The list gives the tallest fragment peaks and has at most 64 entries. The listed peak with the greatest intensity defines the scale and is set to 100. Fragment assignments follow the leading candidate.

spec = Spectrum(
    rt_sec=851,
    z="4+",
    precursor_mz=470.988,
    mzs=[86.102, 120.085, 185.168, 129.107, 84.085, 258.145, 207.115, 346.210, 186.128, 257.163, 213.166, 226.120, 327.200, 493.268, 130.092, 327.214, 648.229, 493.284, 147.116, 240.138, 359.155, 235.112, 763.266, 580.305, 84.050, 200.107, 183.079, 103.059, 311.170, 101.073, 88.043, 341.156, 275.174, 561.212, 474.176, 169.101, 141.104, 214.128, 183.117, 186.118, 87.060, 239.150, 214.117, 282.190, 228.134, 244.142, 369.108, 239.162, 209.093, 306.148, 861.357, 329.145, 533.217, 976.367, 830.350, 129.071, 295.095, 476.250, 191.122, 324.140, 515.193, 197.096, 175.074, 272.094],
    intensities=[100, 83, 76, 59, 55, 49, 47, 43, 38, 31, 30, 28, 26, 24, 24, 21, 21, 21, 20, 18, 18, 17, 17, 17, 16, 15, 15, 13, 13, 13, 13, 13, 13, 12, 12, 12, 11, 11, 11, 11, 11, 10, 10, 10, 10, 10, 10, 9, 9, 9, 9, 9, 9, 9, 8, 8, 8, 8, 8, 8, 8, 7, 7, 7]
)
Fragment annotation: y1 = 147.116, y2 = 275.174, y3 = 346.210, y4 = 493.284, y5 = 580.305, b2 = 213.166, b3 = 327.200, y1-H2O = 129.107, y1-NH3 = 130.092, y2-H2O = 257.163, y2-NH3 = 258.145, y4-NH3 = 476.250, a2 = 185.168, internal-SFA = 306.148, internal-NVD = 329.145, internal-DKD = 359.155, immonium D = 88.043, immonium Q = 101.073, immonium F = 120.085
Peptide: VINVDSSDKDDLSFAQK (90%)
Mods: none | Chemical formula: C80H129N21O31 | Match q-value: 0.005

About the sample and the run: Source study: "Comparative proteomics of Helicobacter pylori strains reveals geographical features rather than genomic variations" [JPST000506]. Sample conditions: organism: Helicobacter pylori. Protease: trypsin.